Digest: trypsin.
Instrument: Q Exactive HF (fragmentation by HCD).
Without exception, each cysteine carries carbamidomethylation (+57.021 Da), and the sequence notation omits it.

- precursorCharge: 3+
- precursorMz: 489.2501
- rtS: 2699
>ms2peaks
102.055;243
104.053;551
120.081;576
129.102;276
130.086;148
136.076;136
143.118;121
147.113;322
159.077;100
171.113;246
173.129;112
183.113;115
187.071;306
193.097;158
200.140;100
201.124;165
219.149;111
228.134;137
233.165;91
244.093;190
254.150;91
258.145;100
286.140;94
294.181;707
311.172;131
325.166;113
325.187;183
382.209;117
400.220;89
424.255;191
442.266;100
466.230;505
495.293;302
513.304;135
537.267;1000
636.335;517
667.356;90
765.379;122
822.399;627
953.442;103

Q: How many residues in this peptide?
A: 15 residues in total.

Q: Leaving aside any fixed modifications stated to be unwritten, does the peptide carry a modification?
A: None.

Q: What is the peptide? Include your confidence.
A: LGATVAMGEVAGDFK (secure)

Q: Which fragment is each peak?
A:
- Imm-E, 102.055
- Imm-M, 104.053
- Imm-F, 120.081
- y1-H2O, 129.102
- y1-NH3, 130.086
- a2, 143.118
- y1, 147.113
- GE-CO internal, 159.077
- b2, 171.113
- TV-CO internal, 173.129
- TV-H2O internal, 183.113
- GE internal, 187.071
- TV internal, 201.124
- VAG internal, 228.134
- AGD internal, 244.093
- GEV internal, 286.140
- y2, 294.181
- b4-H2O, 325.187
- b5-H2O, 424.255
- b5, 442.266
- y4, 466.230
- b6-H2O, 495.293
- b6, 513.304
- y5, 537.267
- y6, 636.335
- y7, 765.379
- y8, 822.399
- y9, 953.442

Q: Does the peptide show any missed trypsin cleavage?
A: No missed sites.

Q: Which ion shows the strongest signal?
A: The peak at m/z 537.267 comes from y5, that is, the last 5 residues (AGDFK), charge 1+.